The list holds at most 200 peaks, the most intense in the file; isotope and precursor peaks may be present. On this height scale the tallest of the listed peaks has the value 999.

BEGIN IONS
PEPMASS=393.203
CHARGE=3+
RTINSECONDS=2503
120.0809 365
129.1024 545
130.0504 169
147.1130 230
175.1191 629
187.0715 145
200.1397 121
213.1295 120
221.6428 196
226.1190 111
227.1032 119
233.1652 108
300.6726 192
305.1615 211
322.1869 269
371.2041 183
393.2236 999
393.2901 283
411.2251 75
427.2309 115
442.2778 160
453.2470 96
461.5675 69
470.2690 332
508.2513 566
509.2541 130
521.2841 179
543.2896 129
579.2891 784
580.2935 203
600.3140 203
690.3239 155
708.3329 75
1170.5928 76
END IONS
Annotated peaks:
175.1191,y1
322.1869,y2
508.2513,y4
579.2891,y5
708.3329,y6
200.1397,b2
371.2041,b4
470.2690,b5
305.1615,y2-NH3
690.3239,y6-H2O
120.0809,b3-H2O^2
453.2470,b5-NH3
442.2778,a5
187.0715,internal-AD
509.2541,y4 M+1
580.2935,y5 M+1
Candidate sequences:
#1 AKGNVEADAFR [0.99]
Modifications: none
Monoisotopic mass: 1176.5887 Da
Cleavages seen: 7 of 10
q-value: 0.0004
Organism: Homo sapiens
Measured neutral mass: 1176.587 Da

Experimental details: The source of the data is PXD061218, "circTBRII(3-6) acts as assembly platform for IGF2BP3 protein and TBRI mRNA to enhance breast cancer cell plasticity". Material from Homo sapiens was analysed. Recorded for this sample: strain: MDA-MB-231; material: cell lysate; extract: RNA pull-down with biotinylated antisense probe, on-bead tryptic digest. Proteins were proteolysed with trypsin. How were the spectra acquired? On Orbitrap Exploris 480, using HCD.